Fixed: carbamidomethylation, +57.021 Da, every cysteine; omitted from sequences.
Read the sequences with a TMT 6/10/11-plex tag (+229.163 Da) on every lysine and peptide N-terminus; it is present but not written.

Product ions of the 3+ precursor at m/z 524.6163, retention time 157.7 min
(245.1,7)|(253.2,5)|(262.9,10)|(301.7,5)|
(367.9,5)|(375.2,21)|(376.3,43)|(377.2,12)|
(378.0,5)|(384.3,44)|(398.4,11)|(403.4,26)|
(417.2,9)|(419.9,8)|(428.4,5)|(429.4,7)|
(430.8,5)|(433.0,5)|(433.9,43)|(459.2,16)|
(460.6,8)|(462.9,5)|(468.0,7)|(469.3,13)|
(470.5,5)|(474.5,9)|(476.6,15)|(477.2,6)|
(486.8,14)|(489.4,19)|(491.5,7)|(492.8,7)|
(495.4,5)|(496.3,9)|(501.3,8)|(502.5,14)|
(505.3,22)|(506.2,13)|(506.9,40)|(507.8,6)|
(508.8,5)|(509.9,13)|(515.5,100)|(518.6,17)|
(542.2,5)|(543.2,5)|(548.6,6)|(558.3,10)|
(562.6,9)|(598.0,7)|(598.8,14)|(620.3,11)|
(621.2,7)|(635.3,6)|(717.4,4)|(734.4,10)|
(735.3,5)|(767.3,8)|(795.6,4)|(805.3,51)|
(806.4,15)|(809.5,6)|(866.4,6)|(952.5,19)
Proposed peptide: FEEVAFDEK (prob. 99%)
Monoisotopic mass: 1570.8285 Da
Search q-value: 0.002
Protein's organism: Rattus norvegicus
Precursor neutral mass: 1570.827 Da
Termini: one end was not made by the enzyme
Order not fixed by the main ion series: F1-E3
Interpreted peaks:
253.2: y(2)^2
375.2: y(4)-H2O^2
376.3: y(1)
384.3: y(4)^2
403.4: b(5)^2
419.9: y(5)^2
469.3: y(6)^2
476.6: b(6)^2
505.3: y(2)
518.6: precursor-H2O^3
620.3: y(3)
635.3: b(3)
734.4: b(4)
735.3: b(4)+i
767.3: y(4)
805.3: b(5)
806.4: b(5)+i
952.5: b(6)

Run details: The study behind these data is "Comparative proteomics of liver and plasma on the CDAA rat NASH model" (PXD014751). The sample was sourced from Rattus norvegicus. Conditions of this sample: strain: Han Wistar (RjHan:WI); time: 12 weeks on diet; diet: CDAA and CSAA animals mixed in one TMT plex. Protease for the digest: trypsin. Fragmentation: CID; instrument: Orbitrap Fusion Lumos. Fragment tolerance: 0.5 m/z.